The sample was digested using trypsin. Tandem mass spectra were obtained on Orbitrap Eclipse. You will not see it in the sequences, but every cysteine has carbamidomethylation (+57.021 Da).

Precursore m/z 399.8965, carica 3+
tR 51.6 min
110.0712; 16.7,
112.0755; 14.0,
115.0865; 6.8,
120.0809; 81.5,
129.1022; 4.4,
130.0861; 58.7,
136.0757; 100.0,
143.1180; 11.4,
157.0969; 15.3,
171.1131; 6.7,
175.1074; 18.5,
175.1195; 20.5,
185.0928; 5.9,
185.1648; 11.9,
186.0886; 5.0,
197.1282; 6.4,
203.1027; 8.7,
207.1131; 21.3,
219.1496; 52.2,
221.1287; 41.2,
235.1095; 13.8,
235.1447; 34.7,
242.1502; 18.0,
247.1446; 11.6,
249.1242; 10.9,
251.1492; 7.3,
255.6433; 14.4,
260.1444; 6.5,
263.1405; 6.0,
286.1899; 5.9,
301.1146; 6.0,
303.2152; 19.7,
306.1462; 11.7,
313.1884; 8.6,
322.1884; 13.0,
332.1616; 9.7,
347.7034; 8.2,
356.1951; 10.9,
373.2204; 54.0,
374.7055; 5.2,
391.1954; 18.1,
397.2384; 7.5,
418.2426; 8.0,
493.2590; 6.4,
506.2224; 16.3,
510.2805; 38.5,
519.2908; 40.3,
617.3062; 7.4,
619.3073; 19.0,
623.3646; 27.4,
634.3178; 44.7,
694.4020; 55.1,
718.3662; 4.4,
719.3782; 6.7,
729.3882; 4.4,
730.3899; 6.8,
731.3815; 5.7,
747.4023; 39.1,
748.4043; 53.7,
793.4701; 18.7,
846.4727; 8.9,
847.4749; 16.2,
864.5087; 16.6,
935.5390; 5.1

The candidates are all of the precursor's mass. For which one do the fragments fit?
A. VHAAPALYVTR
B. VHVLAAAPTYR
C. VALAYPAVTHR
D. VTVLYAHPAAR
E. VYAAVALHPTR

Option E: VYAAVALHPTR.

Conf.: near certain
Identified fragments: 175.1195 y1+, 373.2204 y3+, 510.2805 y4+, 255.6433 y4++, 623.3646 y5+, 694.4020 y6+, 347.7034 y6++, 793.4701 y7+, 397.2384 y7++, 864.5087 y8+, 935.5390 y9+, 263.1405 b2+, 356.1951 y3-NH3+, 847.4749 y8-NH3+, 235.1447 a2+, 242.1502 int AAV, 306.1462 int YAA, 313.1884 int AAVA, 322.1884 int ALH, 110.0712 immonium H, 136.0757 immonium Y
Likely co-fragmented peptide: TTFVIDTDRK, charge 3, m/z 399.22; its peaks: 203.1027 b2+, 303.2152 y2+, 418.2426 y3+, 519.2908 y4+, 634.3178 y5+, 747.4023 y6+, 846.4727 y7+